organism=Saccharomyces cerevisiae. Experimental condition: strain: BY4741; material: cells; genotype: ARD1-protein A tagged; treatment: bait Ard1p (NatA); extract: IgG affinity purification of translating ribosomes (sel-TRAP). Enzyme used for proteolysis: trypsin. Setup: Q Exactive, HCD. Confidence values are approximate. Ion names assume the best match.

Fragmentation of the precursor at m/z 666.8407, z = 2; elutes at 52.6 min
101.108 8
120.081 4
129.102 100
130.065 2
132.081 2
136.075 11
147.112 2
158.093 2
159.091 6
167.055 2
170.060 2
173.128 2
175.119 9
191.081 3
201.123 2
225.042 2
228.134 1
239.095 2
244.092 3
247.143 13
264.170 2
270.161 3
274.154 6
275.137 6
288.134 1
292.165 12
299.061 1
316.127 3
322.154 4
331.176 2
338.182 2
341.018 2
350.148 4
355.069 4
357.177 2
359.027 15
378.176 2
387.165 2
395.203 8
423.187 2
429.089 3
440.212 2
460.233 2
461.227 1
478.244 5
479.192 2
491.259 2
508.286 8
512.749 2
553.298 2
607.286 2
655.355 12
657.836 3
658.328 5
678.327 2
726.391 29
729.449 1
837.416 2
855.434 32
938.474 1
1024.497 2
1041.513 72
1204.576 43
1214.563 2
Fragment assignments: a1 101.108 | imm F 120.081 | imm Y 136.075 | y1-NH3 158.093 | imm W 159.091 | y1 175.119 | a2 264.170 | b2-H2O 274.154 | b2-NH3 275.137 | internal WE-CO 288.134 | b2 292.165 | internal WE 316.127 | internal YW-CO 322.154 | y2 338.182 | internal YW 350.148 | y3-NH3 378.176 | internal WEA 387.165 | y3 395.203 | b3-H2O 460.233 | b3 478.244 | internal YWE 479.192 | y4-NH3 491.259 | y4 508.286 | y8-NH3^2 512.749 | b4 607.286 | y5 655.355 | parent-H2O^2 657.836 | parent-NH3^2 658.328 | b5 678.327 | y6 726.391 | y7-H2O 837.416 | y7 855.434 | b7 938.474 | y8 1041.513 | y9 1204.576
Top hit: KYWEAFLGYR (prob. 99%)
Modified residues: none | Calculated monoisotopic mass: 1331.6663 Da | Bond coverage: 9 of 9 | Neutral mass: 1331.667 Da | Order not shown by the fragments: none